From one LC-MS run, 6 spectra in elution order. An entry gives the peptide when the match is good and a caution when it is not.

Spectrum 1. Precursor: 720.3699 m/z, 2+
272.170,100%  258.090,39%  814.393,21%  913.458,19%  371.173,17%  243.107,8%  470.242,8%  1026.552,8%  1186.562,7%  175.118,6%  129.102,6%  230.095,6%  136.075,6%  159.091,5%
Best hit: GVPC[Carbamidomethyl]LVAVEQDPR (0.90)
Backbone bonds with an ion: 3 of 12
Order not shown by the fragments: G1-C4, L5-D11
Fragment matches: 129.102: a2, 175.118: y1, 230.095: internal PC[Carbamidomethyl]-28, 258.090: internal PC[Carbamidomethyl], 272.170: y2, 371.173: internal PC[Carbamidomethyl]L, 470.242: internal VPC[Carbamidomethyl]L, 1026.552: y9

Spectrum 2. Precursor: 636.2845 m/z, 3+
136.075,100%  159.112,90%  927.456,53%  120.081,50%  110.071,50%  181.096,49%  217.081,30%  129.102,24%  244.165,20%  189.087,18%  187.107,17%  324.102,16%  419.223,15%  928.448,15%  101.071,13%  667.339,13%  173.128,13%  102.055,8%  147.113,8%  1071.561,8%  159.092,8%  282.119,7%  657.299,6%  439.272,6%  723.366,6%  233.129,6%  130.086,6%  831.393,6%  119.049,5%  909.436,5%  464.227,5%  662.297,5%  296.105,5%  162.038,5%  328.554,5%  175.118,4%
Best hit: unknown

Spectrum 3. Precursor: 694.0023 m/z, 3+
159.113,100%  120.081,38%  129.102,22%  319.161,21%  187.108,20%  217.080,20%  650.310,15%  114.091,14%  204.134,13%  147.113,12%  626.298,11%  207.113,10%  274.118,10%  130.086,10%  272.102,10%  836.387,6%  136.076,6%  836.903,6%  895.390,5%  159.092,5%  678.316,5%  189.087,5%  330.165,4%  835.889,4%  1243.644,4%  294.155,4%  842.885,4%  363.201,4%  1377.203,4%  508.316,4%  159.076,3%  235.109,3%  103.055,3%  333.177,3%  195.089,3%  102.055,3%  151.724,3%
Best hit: unidentified

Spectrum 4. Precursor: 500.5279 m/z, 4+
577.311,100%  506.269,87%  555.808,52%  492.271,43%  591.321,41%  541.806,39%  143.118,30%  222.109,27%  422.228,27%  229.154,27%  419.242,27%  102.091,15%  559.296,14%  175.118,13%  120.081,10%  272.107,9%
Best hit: IDHVAHLGPAVAAGIGTMLR (0.90)
Backbone bonds with an ion: 7 of 19
Order not shown by the fragments: I1-G8, P9-A10, A13-I15, G16-T17, M18-L19
Fragment matches: 175.118: y1, 419.242: y3, 422.228: b8(2+), 506.269: b10(2+), 555.808: b11(2+), 559.296: y5-18, 577.311: y5, 591.321: b12(2+)

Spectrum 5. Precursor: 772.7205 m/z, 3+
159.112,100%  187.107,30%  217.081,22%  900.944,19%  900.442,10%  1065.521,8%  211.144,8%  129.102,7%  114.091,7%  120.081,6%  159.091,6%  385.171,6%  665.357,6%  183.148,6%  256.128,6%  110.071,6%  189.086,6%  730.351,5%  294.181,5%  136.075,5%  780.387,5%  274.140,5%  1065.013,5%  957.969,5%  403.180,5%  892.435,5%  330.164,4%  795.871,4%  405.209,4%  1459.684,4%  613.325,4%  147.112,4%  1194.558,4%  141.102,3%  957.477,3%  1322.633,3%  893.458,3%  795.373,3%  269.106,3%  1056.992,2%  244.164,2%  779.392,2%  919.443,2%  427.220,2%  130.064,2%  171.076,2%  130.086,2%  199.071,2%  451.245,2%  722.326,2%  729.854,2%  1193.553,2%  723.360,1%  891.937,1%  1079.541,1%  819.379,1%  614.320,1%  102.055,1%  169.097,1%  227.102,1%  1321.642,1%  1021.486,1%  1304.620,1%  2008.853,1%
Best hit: SVSELPIMHQDW[Oxidation]LNGK[Acetyl]EFK (0.70)
Fragment matches: 102.055: immonium E, 110.071: immonium H, 120.081: immonium F, 129.102: y1-18, 130.086: y1-17, 147.112: y1, 159.091: immonium W, 159.112: a2, 169.097: b2-18, 183.148: internal LP-28, 187.107: b2, 189.086: internal SE-28, 199.071: internal SE-18, 211.144: internal LP, 217.081: internal SE, 256.128: b3-18, 269.106: internal MH, 274.140: b3, 294.181: y2, 330.164: internal SEL, 385.171: b4-18, 403.180: b4, 405.209: y3-18, 427.220: internal SELP, 613.325: b6, 722.326: internal PIMHQD, 730.351: y11(2+), 795.871: y12(2+), 891.937: y14-18(2+), 892.435: y14-17(2+), 900.944: y14(2+), 957.477: y15(2+), 1056.992: y17-17(2+), 1065.521: y17(2+), 1079.541: y8, 1194.558: y9, 1304.620: y10-18, 1322.633: y10, 1459.684: y11

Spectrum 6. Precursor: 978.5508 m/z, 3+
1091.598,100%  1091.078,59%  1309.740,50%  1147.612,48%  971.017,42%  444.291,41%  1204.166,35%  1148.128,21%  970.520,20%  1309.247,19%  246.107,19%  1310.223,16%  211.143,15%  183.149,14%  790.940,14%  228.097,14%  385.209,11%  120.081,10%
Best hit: SGTAPILLGALPFDVSRPAALMVPDGVLR (0.90)
Backbone bonds with an ion: 8 of 28
Order not shown by the fragments: S1-T3, P5-I6, G9-L11, P12-D14, V15-D25, G26-R29
Fragment matches: 120.081: immonium F, 183.149: internal PI-28, 211.143: internal PI, 228.097: b3-18, 246.107: b3, 385.209: internal DGVL, 444.291: y4, 790.940: y15(2+), 970.520: y18(2+), 971.017: y18(2+) isotope, 1091.078: y21(2+), 1147.612: y22(2+), 1204.166: y23(2+), 1309.247: y25(2+), 1309.740: y25(2+) isotope

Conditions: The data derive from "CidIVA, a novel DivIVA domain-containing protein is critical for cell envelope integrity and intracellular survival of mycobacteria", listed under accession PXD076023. FLAG immunoprecipitation from cell lysates; reduction with TCEP, alkylation with iodoacetamide, trypsin digestion 16 h at 37 °C, C18 cleanup; LC-MS/MS on Orbitrap, Proteome Discoverer results. Enzymatic digestion was performed using trypsin. Spectra from orbitrap, fragmentation method HCD.